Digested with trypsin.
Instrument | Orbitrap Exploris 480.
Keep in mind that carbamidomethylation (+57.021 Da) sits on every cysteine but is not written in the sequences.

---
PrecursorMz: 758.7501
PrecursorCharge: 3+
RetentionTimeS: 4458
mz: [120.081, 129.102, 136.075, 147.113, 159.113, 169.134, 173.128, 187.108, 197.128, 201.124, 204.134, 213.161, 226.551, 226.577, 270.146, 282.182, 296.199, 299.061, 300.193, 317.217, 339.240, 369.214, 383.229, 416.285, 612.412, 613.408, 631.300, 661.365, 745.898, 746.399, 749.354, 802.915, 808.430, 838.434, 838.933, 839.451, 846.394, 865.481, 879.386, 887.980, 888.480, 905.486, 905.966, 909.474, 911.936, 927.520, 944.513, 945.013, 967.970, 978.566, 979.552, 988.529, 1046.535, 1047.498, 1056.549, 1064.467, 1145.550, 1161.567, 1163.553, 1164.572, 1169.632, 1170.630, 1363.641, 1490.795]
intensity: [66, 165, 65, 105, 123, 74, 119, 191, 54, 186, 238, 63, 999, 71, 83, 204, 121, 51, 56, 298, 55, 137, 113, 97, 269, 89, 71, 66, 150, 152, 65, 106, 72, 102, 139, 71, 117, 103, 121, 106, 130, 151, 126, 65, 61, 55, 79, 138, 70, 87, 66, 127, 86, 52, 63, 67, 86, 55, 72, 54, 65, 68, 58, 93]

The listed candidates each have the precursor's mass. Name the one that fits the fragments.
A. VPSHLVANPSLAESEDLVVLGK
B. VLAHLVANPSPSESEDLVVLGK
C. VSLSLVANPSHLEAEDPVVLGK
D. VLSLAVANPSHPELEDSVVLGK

C = VSLSLVANPSHLEAEDPVVLGK. For the b and y ions, the match counts are 7 for A, 6 for B, 17 for C and 7 for D.

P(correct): 99%
Annotation:
y1-H2O: 129.102
y1: 147.113
y3++: 159.113
b2: 187.108
y2: 204.134
b3-H2O: 282.182
int PVV: 296.199
b3: 300.193
y3: 317.217
b4-H2O: 369.214
y4: 416.285
y6: 612.412
y14++: 745.898
y14++ 13C: 746.399
y15++: 802.915
y16++: 838.434
y16++ 13C: 838.933
y8-NH3: 839.451
y17++: 887.980
y17++ 13C: 888.480
y9: 927.520
y18++: 944.513
y18++ 13C: 945.013
y10: 1056.549
y11: 1169.632
y11 13C: 1170.630
y14: 1490.795
Further peaks fit a co-eluting peptide: KPLLLSCAEVDHTFPLEFR, charge 3, m/z 758.07; its peaks: b3 339.240, y5 661.365, y6 808.430, y9 1161.567